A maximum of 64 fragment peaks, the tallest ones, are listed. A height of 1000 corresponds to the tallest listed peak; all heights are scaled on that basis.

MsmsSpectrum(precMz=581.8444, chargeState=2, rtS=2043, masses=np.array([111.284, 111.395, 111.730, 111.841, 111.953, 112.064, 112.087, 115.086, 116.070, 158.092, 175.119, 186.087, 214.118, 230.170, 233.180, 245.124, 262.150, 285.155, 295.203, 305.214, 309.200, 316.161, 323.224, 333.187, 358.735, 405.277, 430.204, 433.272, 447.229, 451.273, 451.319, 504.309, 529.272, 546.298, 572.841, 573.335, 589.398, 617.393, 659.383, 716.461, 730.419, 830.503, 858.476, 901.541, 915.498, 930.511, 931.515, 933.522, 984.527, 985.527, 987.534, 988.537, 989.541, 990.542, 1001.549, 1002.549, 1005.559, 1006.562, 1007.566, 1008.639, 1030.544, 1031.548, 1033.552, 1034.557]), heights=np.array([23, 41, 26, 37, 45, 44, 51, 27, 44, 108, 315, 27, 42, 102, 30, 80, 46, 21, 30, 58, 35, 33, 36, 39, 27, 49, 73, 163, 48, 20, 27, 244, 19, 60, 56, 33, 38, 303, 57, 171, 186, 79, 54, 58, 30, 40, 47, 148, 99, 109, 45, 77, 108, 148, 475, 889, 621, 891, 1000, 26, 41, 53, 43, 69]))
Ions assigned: 175.12 = y1, 617.39 = b3, 504.31 = b2, 730.42 = y7, 716.46 = b4, 433.27 = b1, 158.09 = y1-NH3, 245.12 = y2-NH3, 830.50 = b5, 430.20 = y4-NH3, 546.30 = y5, 305.21 = intact tag, 901.54 = b6, 659.38 = y6, 572.84 = precursor-H2O++, 112.09 = imm(R-NH3), 405.28 = a1, 447.23 = y4, 262.15 = y2, 333.19 = y3, 589.40 = a3, 316.16 = y3-NH3, 573.34 = precursor-NH3++, 285.16 = internal VNA, 529.27 = y5-NH3
Shortlist:
1. [+304.2071]-QAIVNASR	secure
Mods: a TMTpro tag on the N-terminus | Chemical formula: C43[13C]7H88N14[15N]2O15 | Bonds covered: 7 of 7 | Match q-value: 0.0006 | Taxon: Homo sapiens

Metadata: Species of origin: Homo sapiens. The enzyme used for digestion was trypsin. Fragmentation: HCD; instrument: Orbitrap Exploris 480.